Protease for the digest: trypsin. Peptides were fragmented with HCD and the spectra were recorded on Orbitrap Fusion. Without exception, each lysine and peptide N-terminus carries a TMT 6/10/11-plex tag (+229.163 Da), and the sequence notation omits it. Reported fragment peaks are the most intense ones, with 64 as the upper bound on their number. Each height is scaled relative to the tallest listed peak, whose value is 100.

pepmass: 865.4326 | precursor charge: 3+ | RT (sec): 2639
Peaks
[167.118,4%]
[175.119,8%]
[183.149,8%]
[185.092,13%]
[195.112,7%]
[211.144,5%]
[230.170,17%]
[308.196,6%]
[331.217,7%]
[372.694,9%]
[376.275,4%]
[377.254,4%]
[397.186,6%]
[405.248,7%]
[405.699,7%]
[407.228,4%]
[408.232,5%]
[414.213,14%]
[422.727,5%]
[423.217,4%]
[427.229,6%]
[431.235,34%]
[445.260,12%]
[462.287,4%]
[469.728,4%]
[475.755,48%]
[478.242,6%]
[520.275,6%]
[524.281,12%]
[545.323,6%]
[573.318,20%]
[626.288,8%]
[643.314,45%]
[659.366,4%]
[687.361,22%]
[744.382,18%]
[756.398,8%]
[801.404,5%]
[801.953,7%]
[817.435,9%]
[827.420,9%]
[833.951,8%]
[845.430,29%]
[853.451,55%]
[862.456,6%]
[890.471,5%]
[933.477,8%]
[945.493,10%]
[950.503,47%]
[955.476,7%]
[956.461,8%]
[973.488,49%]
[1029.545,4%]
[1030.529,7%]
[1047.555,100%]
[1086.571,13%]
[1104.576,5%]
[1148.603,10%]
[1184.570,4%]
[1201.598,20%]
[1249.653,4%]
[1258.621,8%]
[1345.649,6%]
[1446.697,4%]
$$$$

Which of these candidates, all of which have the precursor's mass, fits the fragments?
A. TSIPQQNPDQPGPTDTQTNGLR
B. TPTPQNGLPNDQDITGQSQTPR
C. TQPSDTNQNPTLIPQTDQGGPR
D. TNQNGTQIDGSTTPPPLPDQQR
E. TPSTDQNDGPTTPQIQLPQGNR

D
Matches among the b and y ions: 2 for A, 4 for B, 5 for C, 24 for D and 3 for E.

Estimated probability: 90%
Annotated peaks:
167.118 internal PP-CO
175.119 y1
183.149 internal PL-CO
195.112 internal PP
211.144 internal PL
230.170 tag ion
308.196 internal PPL
331.217 b1
405.248 internal PPPL
414.213 y3-NH3
427.229 y7^2+
431.235 y3
445.260 b2
475.755 y8^2+
520.275 internal PPLPD
524.281 y9^2+
545.323 a3
573.318 b3
626.288 y5-NH3
643.314 y5
659.366 a4
687.361 b4
744.382 b5
756.398 y6
817.435 a6
827.420 b6-H2O
845.430 b6
853.451 y7
933.477 y8-NH3
945.493 a7
950.503 y8
955.476 b7-H2O
956.461 b7-NH3
973.488 b7
1029.545 y9-H2O
1030.529 y9-NH3
1047.555 y9
1086.571 b8
1148.603 y10
1184.570 b9-NH3
1201.598 b9
1249.653 y11
1258.621 b10
1345.649 b11
1446.697 b12